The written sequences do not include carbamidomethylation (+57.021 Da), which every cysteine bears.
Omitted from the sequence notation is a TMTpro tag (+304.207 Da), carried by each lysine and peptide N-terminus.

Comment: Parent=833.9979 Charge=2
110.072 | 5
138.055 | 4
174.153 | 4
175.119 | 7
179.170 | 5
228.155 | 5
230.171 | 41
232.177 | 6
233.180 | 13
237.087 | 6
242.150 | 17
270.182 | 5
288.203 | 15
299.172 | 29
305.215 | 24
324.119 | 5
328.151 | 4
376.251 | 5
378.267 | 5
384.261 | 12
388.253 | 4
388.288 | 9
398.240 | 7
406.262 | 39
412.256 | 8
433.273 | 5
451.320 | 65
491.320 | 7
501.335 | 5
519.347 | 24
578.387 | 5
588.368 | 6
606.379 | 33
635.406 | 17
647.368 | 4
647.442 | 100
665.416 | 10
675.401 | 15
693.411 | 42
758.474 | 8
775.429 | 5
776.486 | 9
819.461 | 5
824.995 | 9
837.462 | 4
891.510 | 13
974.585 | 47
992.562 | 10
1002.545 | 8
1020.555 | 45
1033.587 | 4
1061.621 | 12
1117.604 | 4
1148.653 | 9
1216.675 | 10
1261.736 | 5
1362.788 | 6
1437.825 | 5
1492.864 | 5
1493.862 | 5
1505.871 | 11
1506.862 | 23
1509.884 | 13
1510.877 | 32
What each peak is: {"y1": 451.320, "y3": 647.442, "y4": 776.486, "y6": 974.585, "y7": 1061.621, "y8": 1148.653, "y9": 1261.736, "b1": 406.262, "b2": 519.347, "b3": 606.379, "b4": 693.411, "b6": 891.510, "b7": 1020.555, "b8": 1117.604, "b9": 1216.675, "y4-H2O": 758.474, "b2-H2O": 501.335, "b3-H2O": 588.368, "b4-H2O": 675.401, "b7-H2O": 1002.545, "a1": 378.267, "a3": 578.387, "a4": 665.416, "a7": 992.562, "precursor-H2O²⁺": 824.995, "internal-PTE": 328.151, "cleaved tag": 305.215}
ID: TLSSPTEPVK [secure, 99%]
Mods: only the fixed ones | Calculated monoisotopic mass: 1665.9798 Da | Explained intensity: 61% | Backbone bonds with an ion: 8 of 9 | Species: Homo sapiens | Neutral mass: 1665.981 Da | Order taken from the database: P5-T6

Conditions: Recorded for this sample: organism: Homo sapiens; influenza A virus; strain: A549; material: cells; fraction: F14. The proteins had been digested by trypsin. The technique used to fragment the peptides was HCD.